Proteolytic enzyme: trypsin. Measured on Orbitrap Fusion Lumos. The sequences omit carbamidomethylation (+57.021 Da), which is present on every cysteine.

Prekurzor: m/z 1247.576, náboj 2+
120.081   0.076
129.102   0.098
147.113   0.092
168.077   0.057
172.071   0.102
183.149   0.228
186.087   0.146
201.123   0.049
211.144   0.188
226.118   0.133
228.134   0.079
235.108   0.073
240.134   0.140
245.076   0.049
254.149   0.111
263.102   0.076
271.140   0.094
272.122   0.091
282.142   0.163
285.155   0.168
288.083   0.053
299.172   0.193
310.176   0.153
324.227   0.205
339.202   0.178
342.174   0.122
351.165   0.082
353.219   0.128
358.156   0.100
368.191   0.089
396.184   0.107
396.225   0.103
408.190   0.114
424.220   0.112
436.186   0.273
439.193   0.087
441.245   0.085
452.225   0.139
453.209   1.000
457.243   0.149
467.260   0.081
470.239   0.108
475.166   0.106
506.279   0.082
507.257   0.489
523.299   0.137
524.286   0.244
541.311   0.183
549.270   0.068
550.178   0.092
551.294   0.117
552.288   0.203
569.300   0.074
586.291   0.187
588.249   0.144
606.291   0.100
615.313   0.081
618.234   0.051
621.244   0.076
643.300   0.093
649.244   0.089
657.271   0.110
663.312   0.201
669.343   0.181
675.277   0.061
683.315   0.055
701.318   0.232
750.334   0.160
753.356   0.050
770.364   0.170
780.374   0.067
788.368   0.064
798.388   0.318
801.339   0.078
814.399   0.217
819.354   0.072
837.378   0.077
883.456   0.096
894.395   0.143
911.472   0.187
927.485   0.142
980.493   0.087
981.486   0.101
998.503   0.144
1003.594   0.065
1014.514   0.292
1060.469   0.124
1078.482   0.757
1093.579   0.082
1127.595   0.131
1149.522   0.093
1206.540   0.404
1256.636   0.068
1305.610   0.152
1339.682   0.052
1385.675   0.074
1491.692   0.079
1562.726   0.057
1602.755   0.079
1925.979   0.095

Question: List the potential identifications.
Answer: DFDDGVLGLAWVGAPSGSSGGICEK
Reliability: 0.99
Alternative assignments: none in contention

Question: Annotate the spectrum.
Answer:
imm F: 120.081
y1-H2O: 129.102
y1: 147.113
GAP internal: 226.118
VGA internal: 228.134
a2: 235.108
b2: 263.102
DGV internal: 272.122
DDG internal: 288.083
y3: 436.186
y4: 549.270
b5: 550.178
y5: 606.291
b6: 649.244
y6: 663.312
b8-H2O: 801.339
b8: 819.354
y8: 837.378
y9: 894.395
y11-H2O: 1060.469
y11: 1078.482
y12: 1149.522
y13: 1206.540
y14: 1305.610
y15: 1491.692
y16: 1562.726

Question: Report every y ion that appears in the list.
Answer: y1, y3, y4, y5, y6, y8, y9, y11, y12, y13, y14, y15 and y16.

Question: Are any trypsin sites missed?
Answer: No site was missed.

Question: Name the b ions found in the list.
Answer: b2, b5, b6 and b8.